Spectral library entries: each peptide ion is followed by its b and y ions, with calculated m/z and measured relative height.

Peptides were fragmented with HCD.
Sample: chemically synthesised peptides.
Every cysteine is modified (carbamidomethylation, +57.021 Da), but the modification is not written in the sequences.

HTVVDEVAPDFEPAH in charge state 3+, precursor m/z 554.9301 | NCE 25
156.077 [6] <y(1)>
239.114 [1] <b(2)>
324.167 [14] <y(3)>
338.182 [1] <b(3)>
341.164 [5] <b(6)++>
390.698 [16] <b(7)++>
406.682 [100] <y(7)++>
426.217 [6] <b(8)++>
437.251 [3] <b(4)>
442.201 [18] <y(8)++>
453.209 [2] <y(4)>
552.278 [5] <b(5)>
600.278 [9] <y(5)>
663.304 [3] <y(12)++>
681.320 [46] <b(6)>
715.305 [8] <y(6)>
780.389 [31] <b(7)>
812.357 [54] <y(7)>
851.426 [27] <b(8)>
883.394 [6] <y(8)>

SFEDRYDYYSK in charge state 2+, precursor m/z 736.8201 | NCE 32
147.113 [42] <y(1)>
234.145 [86] <y(2)>
235.108 [14] <b(2)>
364.150 [2] <b(3)>
397.208 [22] <y(3)>
457.188 [5] <b(7)++>
497.735 [11] <y(7)++>
538.720 [5] <b(8)++>
555.249 [11] <y(8)++>
560.271 [29] <y(4)>
619.770 [5] <y(9)++>
635.278 [6] <b(5)>
663.767 [2] <b(10)++>
675.298 [3] <y(5)>
693.304 [5] <y(10)++>
798.342 [3] <b(6)>
838.362 [5] <y(6)>
913.369 [100] <b(7)>
994.463 [6] <y(7)>
1076.432 [69] <b(8)>
1109.490 [5] <y(8)>
1238.532 [11] <y(9)>
1239.495 [52] <b(9)>
1326.527 [18] <b(10)>

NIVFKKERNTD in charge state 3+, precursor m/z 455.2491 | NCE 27
228.134 [8] <b(2)>
381.691 [1] <y(6)++>
445.738 [13] <y(7)++>
505.237 [2] <y(4)>
519.272 [26] <y(8)++>
568.807 [100] <y(9)++>
625.349 [10] <y(10)++>
634.279 [7] <y(5)>
762.374 [8] <y(6)>
890.469 [4] <y(7)>

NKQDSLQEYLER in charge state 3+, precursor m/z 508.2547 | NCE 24
175.119 [11] <y(1)>
209.126 [2] <y(3)++>
243.145 [5] <b(2)>
287.135 [11] <b(5)++>
290.658 [9] <y(4)++>
304.162 [23] <y(2)>
343.677 [9] <b(6)++>
371.204 [4] <b(3)>
407.706 [13] <b(7)++>
417.246 [38] <y(3)>
419.209 [14] <y(6)++>
472.228 [11] <b(8)++>
475.751 [4] <y(7)++>
486.231 [8] <b(4)>
553.759 [1] <b(9)++>
573.263 [51] <b(5)>
580.309 [67] <y(4)>
686.347 [36] <b(6)>
704.857 [2] <y(11)++>
709.352 [100] <y(5)>
814.405 [8] <b(7)>
837.410 [48] <y(6)>
943.448 [9] <b(8)>
950.494 [1] <y(7)>
1106.511 [1] <b(9)>

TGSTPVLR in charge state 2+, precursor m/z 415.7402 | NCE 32
159.076 [49] <b(2)>
175.119 [75] <y(1)>
242.666 [18] <y(4)++>
246.108 [7] <b(3)>
288.203 [10] <y(2)>
387.271 [10] <y(3)>
484.324 [100] <y(4)>
585.372 [16] <y(5)>
672.404 [51] <y(6)>
729.425 [32] <y(7)>

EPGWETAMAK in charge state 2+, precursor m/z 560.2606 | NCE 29
147.113 [11] <y(1)>
218.150 [20] <y(2)>
227.103 [1] <b(2)>
284.124 [2] <b(3)>
349.190 [15] <y(3)>
418.702 [2] <y(7)++>
420.228 [15] <y(4)>
447.213 [2] <y(8)++>
495.739 [16] <y(9)++>
521.275 [50] <y(5)>
650.318 [100] <y(6)>
836.397 [6] <y(7)>
893.419 [34] <y(8)>

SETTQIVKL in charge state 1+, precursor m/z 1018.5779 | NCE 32
217.082 [28] <b(2)>
260.197 [39] <y(2)>
318.130 [45] <b(3)>
359.265 [19] <y(3)>
419.177 [17] <b(4)>
472.349 [21] <y(4)>
547.236 [100] <b(5)>
660.320 [92] <b(6)>
701.456 [8] <y(6)>
759.388 [21] <b(7)>
802.503 [9] <y(7)>

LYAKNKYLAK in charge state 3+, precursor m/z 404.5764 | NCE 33
147.113 [100] <y(1)>
218.150 [88] <y(2)>
277.155 [29] <b(2)>
331.234 [41] <y(3)>
348.192 [4] <b(3)>
359.716 [1] <b(6)++>
368.721 [4] <y(6)++>
432.769 [61] <y(7)++>
468.287 [96] <y(8)++>
476.287 [11] <b(4)>
494.297 [53] <y(4)>
549.819 [60] <y(9)++>
590.330 [21] <b(5)>
622.392 [28] <y(5)>
718.425 [39] <b(6)>
736.435 [84] <y(6)>
864.530 [30] <y(7)>
881.488 [8] <b(7)>
935.567 [12] <y(8)>

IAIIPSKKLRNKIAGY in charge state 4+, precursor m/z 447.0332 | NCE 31
182.081 [4] <y(1)>
185.128 [21] <b(2)>
239.103 [3] <y(2)>
298.213 [3] <b(3)>
458.945 [30] <y(12)+++>
496.640 [9] <y(13)+++>
531.825 [2] <y(9)++>
534.335 [2] <y(14)+++>
558.014 [14] <y(15)+++>
595.872 [4] <y(10)++>
639.388 [6] <y(11)++>
687.914 [100] <y(12)++>
744.456 [19] <y(13)++>
934.547 [1] <y(8)>
1062.642 [1] <y(9)>

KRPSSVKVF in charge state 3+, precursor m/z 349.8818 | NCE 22
166.086 [100] <y(1)>
246.663 [4] <y(4)++>
265.155 [15] <y(2)>
285.203 [4] <b(2)>
290.179 [4] <y(5)++>
328.198 [4] <b(6)++>
382.221 [63] <y(7)++>
392.245 [28] <b(7)++>
393.250 [17] <y(3)>
441.780 [50] <b(8)++>
460.272 [52] <y(8)++>
492.318 [13] <y(4)>
579.350 [11] <y(5)>
655.389 [33] <b(6)>
666.382 [9] <y(6)>
763.435 [4] <y(7)>
783.484 [4] <b(7)>

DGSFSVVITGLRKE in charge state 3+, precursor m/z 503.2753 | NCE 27
148.060 [5] <y(1)>
173.056 [21] <b(2)>
260.088 [20] <b(3)>
276.155 [1] <y(2)>
352.208 [7] <y(6)++>
408.751 [9] <y(7)++>
432.257 [1] <y(3)>
458.285 [27] <y(8)++>
507.819 [27] <y(9)++>
545.341 [2] <y(4)>
551.335 [100] <y(10)++>
602.362 [15] <y(5)>
624.869 [73] <y(11)++>
668.385 [48] <y(12)++>
696.896 [10] <y(13)++>
703.410 [26] <y(6)>
816.494 [16] <y(7)>
915.562 [9] <y(8)>

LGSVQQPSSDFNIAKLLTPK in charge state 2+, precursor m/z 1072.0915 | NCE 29
147.113 [3] <y(1)>
244.166 [25] <y(2)>
258.145 [7] <b(3)>
345.213 [12] <y(3)>
357.213 [7] <b(4)>
458.297 [3] <y(4)>
485.272 [12] <b(5)>
571.381 [7] <y(5)>
613.330 [23] <b(6)>
699.476 [4] <y(6)>
765.930 [8] <y(14)++>
770.513 [7] <y(7)>
829.959 [4] <y(15)++>
883.598 [4] <y(8)>
884.447 [2] <b(9)>
893.989 [8] <y(16)++>
987.039 [4] <y(18)++>
1259.736 [7] <y(11)>
1346.768 [4] <y(12)>
1373.670 [3] <b(13)>
1433.800 [6] <y(13)>
1444.707 [2] <b(14)>
1530.853 [100] <y(14)>
1658.911 [9] <y(15)>
1786.970 [3] <y(16)>
1798.970 [2] <b(17)>

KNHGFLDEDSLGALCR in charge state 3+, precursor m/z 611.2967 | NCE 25
335.150 [4] <y(2)>
345.192 [4] <y(6)++>
349.193 [4] <b(6)++>
406.706 [7] <b(7)++>
448.234 [13] <y(3)>
471.227 [9] <b(8)++>
519.271 [13] <y(4)>
528.741 [20] <b(9)++>
572.257 [33] <b(10)++>
576.292 [100] <y(5)>
628.799 [37] <b(11)++>
657.310 [11] <b(12)++>
689.376 [15] <y(6)>
692.828 [9] <b(13)++>
776.408 [13] <y(7)>
812.405 [4] <b(7)>
891.435 [11] <y(8)>
1020.478 [2] <y(9)>
1056.474 [4] <b(9)>
1143.506 [7] <b(10)>

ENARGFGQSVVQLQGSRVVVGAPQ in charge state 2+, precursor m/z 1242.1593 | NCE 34
147.076 [10] <y(1)>
244.093 [6] <b(2)>
244.129 [100] <y(2)>
315.130 [1] <b(3)>
315.166 [7] <y(3)>
372.188 [3] <y(4)>
471.231 [19] <b(4)>
528.253 [3] <b(5)>
637.318 [1] <b(12)++>
675.321 [4] <b(6)>
732.342 [3] <b(7)>
825.494 [3] <y(8)>
860.401 [4] <b(8)>
907.966 [16] <b(17)++>
912.526 [3] <y(9)>
947.433 [4] <b(9)>
957.501 [4] <b(18)++>
969.548 [13] <y(10)>
1007.035 [4] <b(19)++>
1046.501 [9] <b(10)>
1056.569 [6] <b(20)++>
1085.098 [15] <y(21)++>
1097.606 [10] <y(11)>
1120.598 [21] <b(22)++>
1145.570 [12] <b(11)>
1169.125 [22] <b(23)++>
1177.638 [37] <y(23)++>
1210.690 [13] <y(12)>
1273.628 [10] <b(12)>
1338.749 [12] <y(13)>
1386.712 [9] <b(13)>
1437.817 [12] <y(14)>
1514.771 [7] <b(14)>
1536.886 [4] <y(15)>
1623.918 [6] <y(16)>
1808.998 [6] <y(18)>
1956.066 [3] <y(19)>